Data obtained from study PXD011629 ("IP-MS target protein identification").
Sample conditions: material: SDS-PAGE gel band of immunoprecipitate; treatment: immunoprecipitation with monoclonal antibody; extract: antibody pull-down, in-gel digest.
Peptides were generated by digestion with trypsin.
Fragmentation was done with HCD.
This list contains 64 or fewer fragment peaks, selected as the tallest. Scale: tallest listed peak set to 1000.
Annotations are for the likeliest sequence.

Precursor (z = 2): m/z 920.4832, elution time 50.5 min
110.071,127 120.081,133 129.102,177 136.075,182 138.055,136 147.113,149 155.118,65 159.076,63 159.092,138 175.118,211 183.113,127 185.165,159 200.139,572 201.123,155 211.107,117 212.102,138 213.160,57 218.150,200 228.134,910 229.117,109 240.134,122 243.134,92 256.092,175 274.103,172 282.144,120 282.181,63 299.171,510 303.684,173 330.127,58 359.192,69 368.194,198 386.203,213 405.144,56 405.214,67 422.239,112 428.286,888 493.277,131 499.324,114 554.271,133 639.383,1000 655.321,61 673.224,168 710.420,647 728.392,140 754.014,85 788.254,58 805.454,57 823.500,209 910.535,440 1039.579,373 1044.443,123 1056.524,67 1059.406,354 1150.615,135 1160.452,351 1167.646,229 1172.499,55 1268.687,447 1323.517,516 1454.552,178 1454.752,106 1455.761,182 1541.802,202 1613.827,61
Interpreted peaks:
147.113  y1
218.150  y2
428.286  y4
639.383  y6
710.420  y7
823.500  y8
910.535  y9
1039.579  y10
1167.646  y11
1268.687  y12
1454.752  y13
1541.802  y14
228.134  b2
299.171  b3
386.203  b4
129.102  y1-H2O
201.123  y2-NH3
1150.615  y11-NH3
211.107  b2-NH3
282.144  b3-NH3
368.194  b4-H2O
554.271  b5-H2O
655.321  b6-H2O
200.139  a2
159.076  int(AS)
212.102  int(PN)
282.181  int(IAP)
422.239  int(PNPL)
493.277  int(PNPLA)
159.092  W immonium
1455.761  y13 iso1
Putative IDs:
  NLASWTQESIAPNPLAK [99%]
Modifications: none | Chemical formula: C82H130N22O26 | Calculated mass: 1838.9527 Da | Share of listed intensity explained: 66% | Backbone bonds with an ion: 13 of 16 | From protein: Protein OSCP1 (OSCP1, Q8WVF1) | Protein positions: 277-293 | Order not fixed by the main ion series: N1-L2, P12-N13, P14-L15